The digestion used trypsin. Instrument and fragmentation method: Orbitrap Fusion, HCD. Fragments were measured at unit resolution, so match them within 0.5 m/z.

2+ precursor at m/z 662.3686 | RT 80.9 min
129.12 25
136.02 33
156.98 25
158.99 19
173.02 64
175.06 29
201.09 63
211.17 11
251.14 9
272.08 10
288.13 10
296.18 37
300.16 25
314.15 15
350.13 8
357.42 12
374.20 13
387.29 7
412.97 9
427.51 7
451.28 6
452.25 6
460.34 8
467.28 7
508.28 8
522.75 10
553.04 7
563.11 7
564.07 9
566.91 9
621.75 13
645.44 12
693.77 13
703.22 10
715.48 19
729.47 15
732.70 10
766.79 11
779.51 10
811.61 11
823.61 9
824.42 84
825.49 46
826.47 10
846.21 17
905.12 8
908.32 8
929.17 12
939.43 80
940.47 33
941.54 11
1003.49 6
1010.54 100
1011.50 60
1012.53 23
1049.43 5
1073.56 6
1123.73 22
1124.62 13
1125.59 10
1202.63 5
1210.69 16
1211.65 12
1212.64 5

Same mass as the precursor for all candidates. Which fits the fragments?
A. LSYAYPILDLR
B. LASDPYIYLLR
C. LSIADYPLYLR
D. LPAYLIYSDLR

Choice C (LSIADYPLYLR). The b and y ion matches total 5 for A, 6 for B, 12 for C and 5 for D.

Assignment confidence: 0.99
Peak annotations: y8 at 1010.54 | y6 at 824.42 | y7 at 939.43 | a2 at 173.02 | b2 at 201.09 | y8 13C at 1011.50 | y6 13C at 825.49 | b3-H2O at 296.18 | y7 13C at 940.47 | Imm-Y at 136.02 | y1 at 175.06 | y1-H2O at 156.98 | y10 at 1210.69 | b3 at 314.15 | y10 13C at 1211.65 | y2 at 288.13 | y6(2+) at 412.97 | y3 at 451.28